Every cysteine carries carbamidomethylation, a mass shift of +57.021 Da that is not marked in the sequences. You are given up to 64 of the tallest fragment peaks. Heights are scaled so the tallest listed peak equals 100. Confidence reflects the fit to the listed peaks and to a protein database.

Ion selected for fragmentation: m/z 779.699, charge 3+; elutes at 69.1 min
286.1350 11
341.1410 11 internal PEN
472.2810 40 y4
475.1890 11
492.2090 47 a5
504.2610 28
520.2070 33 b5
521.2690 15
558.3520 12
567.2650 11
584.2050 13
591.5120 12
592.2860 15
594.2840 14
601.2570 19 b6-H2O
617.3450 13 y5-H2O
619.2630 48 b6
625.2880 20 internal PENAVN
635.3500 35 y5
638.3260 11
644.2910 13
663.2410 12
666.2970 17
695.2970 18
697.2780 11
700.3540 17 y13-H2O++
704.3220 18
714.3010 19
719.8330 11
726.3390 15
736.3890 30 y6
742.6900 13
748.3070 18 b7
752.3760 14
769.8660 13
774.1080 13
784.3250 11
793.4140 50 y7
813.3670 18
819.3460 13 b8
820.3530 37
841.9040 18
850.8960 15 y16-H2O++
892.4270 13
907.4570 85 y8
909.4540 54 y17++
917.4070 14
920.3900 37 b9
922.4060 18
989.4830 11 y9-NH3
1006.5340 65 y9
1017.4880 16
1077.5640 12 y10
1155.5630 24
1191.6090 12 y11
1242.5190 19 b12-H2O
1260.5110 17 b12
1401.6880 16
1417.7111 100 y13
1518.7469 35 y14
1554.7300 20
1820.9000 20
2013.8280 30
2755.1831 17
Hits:
1. DGEAFVEATPENAVNGTYPLSR: firm, 99%
Molecular formula: C101H153N27O37
Backbone bonds with an ion: 13 of 21
Order not shown by the fragments: D1-F5, P10-E11, P19-R22

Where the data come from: The protease here was trypsin. The instrument used was timsTOF Pro.